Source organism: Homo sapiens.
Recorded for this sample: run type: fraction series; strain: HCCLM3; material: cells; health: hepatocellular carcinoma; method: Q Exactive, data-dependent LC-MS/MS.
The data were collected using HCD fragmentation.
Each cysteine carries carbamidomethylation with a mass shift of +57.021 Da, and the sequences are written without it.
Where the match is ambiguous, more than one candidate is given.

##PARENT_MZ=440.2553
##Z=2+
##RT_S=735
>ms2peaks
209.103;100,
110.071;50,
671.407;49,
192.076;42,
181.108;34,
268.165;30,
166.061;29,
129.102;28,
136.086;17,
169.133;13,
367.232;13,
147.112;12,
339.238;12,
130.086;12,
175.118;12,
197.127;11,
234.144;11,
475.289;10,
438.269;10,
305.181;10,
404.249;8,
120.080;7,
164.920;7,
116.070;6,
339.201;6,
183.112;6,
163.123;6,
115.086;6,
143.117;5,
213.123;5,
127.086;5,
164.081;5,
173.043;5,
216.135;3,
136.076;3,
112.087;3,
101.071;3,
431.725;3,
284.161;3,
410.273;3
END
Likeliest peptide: AHPVAVASK
Probability: 99%
Chemical formula: C39H66N12O11
Intensity explained: 67%
Protein's organism: Homo sapiens
Order not shown by the fragments: A1-H2, P3-V4
Peak assignments:
* 209.103 = b2
* 110.071 = imm(H)
* 671.407 = y7
* 181.108 = a2
* 268.165 = PVA internal
* 129.102 = y1-H2O
* 169.133 = PV-CO internal
* 367.232 = PVAV internal
* 147.112 = y1
* 130.086 = y1-NH3
* 197.127 = PV internal
* 234.144 = y2
* 475.289 = y5
* 438.269 = PVAVA internal
* 305.181 = y3
* 404.249 = y4
* 216.135 = y2-H2O